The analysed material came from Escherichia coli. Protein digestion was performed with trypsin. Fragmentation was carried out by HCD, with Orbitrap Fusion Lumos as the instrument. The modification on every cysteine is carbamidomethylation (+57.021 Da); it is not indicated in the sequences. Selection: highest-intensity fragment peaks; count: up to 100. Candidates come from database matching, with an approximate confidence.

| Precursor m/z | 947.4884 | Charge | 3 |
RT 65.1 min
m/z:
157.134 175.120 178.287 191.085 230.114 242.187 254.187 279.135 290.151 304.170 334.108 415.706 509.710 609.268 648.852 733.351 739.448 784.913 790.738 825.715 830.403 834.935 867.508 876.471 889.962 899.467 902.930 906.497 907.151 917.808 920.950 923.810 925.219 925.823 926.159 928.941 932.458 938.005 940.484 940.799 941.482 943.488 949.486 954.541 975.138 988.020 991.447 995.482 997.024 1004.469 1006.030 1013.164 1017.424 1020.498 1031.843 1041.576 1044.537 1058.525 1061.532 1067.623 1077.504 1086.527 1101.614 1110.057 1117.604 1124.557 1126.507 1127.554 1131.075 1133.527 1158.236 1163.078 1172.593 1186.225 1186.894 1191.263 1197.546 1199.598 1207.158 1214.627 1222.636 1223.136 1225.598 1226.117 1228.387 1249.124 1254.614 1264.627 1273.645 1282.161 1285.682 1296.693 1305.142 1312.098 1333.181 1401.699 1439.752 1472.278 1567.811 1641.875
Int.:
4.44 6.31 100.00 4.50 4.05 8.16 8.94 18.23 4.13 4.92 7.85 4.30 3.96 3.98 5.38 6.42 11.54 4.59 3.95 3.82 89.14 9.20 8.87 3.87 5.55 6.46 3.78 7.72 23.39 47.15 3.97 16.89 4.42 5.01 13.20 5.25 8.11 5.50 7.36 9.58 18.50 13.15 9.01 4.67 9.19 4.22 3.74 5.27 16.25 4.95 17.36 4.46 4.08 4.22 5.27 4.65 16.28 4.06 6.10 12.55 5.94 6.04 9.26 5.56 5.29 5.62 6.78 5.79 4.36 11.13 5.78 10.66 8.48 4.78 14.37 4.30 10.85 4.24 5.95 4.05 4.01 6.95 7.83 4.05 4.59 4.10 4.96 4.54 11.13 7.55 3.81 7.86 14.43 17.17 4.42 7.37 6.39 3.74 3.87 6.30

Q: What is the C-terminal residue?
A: R, arginine.

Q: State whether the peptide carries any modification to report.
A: Yes. Modification list: methylation on E12.

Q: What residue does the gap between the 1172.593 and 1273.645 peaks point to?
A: With a residue mass of 101.048, threonine (T) matches the gap of 101.052.

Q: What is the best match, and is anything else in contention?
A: RLENLLQSINDE(me)QTQTLPSDELNR
Reliability: good
Competing matches: none in contention

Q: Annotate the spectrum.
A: y1 (175.120); y7^2 (415.706); b11^2 (648.852); y6 (733.351); b6 (739.448); y7 (830.403); b14^2 (834.935); b7 (867.508); b15-H2O^2 (889.962); b16-H2O^2 (940.484); prec-H2O^3 (941.482); y8 (943.488); b16^2 (949.486); b8 (954.541); b17-H2O^2 (997.024); b17^2 (1006.030); y9 (1044.537); b9 (1067.623); y10 (1172.593); y11 (1273.645); b11 (1296.693); y12 (1401.699); b12 (1439.752); b13 (1567.811)

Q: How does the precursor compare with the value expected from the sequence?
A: The error is +4.3 ppm, given a calculated m/z of 947.4843.

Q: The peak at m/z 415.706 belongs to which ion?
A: m/z 415.706, ion y7^2, the last 7 residues (PSDELNR), charge 2+.

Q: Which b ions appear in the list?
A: b6, b7, b8, b9, b11, b12, b13, b14, b16 and b17.

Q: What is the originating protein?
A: Bifunctional glutamine synthetase adenylyltransferase/adenylyl-removing enzyme (glnE, Q8XBM3), residues 379 to 402.